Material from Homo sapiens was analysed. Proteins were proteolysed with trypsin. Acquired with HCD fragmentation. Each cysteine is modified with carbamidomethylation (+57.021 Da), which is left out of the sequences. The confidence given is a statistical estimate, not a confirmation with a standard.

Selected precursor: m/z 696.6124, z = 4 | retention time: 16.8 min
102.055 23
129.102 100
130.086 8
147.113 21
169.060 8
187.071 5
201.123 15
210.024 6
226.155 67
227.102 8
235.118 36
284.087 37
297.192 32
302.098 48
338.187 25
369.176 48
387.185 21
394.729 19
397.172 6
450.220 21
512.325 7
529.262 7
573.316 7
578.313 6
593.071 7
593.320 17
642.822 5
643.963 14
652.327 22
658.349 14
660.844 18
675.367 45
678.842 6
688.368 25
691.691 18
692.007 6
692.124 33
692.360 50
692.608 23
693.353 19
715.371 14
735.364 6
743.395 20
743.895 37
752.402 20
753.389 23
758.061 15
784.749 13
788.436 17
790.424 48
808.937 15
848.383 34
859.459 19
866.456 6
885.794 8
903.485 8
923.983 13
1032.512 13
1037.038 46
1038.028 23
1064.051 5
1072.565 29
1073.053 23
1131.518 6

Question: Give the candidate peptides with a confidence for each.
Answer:
1. EGDIPKAPEETIQSKKEDLPKSSEK | 99%

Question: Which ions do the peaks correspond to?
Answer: y1-H2O 129.10, int. PK 226.16, prec-NH3 4+ 692.36, y21 3+ 790.42, b3 302.10, y18 2+ 1037.04, y6 675.37, b3-H2O 284.09, y13-NH3 2+ 743.90, int. PKA 297.19, y19 2+ 1072.57, y12 2+ 688.37, y6 2+ 338.19, prec-NH3 4+ M+1 692.61, a1 102.06, int. PKAPEE 652.33, y1 147.11, y4 450.22, y13-H2O 2+ 743.40, y13 2+ 752.40, y7 2+ 394.73, y15 2+ 859.46, b7-H2O 693.35, y18 3+ 691.69, y7 788.44, y14 2+ 808.94, y20 3+ 758.06, y6-NH3 658.35, y19 3+ 715.37, y9 1032.51, y16 2+ 923.98, y8 903.49, b2-H2O 169.06, int. PE 227.10, y1-NH3 130.09, y15 3+ 573.32, int. PKSSE 529.26, b4-H2O 397.17, y23 3+ 866.46, y5 578.31, y19-NH3 2+ 1064.05, b2 187.07

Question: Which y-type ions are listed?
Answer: y1, y4, y5, y6, y7, y8, y9, y12, y13, y14, y15, y16, y18, y19, y20, y21 and y23.